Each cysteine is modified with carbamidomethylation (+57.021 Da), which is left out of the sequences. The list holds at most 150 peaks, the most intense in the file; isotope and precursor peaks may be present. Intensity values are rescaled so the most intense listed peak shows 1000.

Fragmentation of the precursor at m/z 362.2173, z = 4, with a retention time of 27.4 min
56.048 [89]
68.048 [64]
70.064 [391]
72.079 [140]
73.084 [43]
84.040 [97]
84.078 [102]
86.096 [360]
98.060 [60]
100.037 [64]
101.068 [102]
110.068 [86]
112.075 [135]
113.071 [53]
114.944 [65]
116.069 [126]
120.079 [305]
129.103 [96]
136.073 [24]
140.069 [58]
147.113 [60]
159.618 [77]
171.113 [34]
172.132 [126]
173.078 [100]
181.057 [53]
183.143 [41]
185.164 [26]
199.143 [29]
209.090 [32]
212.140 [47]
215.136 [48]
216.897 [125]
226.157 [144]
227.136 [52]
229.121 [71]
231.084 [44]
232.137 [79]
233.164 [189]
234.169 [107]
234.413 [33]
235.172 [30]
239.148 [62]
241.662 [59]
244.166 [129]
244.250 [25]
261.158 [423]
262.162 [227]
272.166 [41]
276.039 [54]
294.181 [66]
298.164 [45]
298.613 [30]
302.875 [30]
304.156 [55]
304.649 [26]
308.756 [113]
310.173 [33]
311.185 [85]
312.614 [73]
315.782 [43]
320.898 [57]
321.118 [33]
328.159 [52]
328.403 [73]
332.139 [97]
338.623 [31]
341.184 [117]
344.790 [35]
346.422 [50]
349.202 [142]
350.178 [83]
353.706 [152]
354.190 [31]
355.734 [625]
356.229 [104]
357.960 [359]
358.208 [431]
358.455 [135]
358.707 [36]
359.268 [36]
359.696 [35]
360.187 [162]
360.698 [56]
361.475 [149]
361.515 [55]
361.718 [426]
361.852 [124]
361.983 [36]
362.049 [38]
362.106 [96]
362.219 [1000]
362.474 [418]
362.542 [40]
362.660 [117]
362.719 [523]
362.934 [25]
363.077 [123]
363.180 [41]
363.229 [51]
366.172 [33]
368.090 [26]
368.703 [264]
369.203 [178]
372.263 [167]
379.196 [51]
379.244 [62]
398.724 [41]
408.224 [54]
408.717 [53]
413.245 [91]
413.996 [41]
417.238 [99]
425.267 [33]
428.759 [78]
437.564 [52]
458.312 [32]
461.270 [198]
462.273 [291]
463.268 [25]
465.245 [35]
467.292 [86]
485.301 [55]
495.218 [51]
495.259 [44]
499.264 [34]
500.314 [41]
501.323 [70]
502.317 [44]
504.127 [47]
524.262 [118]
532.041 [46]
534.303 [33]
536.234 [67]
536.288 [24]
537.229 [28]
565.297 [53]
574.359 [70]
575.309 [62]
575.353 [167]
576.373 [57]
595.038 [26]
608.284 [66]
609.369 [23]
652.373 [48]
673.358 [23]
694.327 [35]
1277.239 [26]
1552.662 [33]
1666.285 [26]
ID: KLHEIDPLQKPK (prob. 99%)
Modifications: none | Molecular formula: C66H112N18O18 | Precursor error: -0.1 ppm | Matched intensity: 37% | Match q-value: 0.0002 | Residues the ladder does not order: K1-H3, E4-I5
Assigned peaks: 70.064 [Imm-P], 86.096 [Imm-L/I], 129.103 [y1-H2O], 147.113 [y1], 226.157 [y2-H2O], 227.136 [y2-NH3], 244.166 [y2], 311.185 [b5 2+], 355.734 [y6 2+], 357.960 [precursor-NH3 4+], 358.208 [precursor-NH3 4+ isotope], 359.696 [b6-H2O 2+], 360.187 [b6-NH3 2+], 362.219 [precursor 4+], 362.474 [precursor 4+ isotope], 368.703 [b6 2+], 369.203 [b6 2+ isotope], 372.263 [y3], 379.244 [b3], 408.224 [b7-H2O 2+], 408.717 [b7-NH3 2+], 413.245 [y7 2+], 417.238 [b7 2+], 461.270 [y8-NH3 2+], 495.218 [int(HEID)], 500.314 [y4], 534.303 [y9 2+]

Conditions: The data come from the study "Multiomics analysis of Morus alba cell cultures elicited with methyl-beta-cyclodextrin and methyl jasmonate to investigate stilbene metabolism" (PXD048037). Origin (species): Morus alba. The proteins underwent trypsin digestion. Precursors were fragmented using CID; instrument: 6550 iFunnel Q-TOF LC/MS.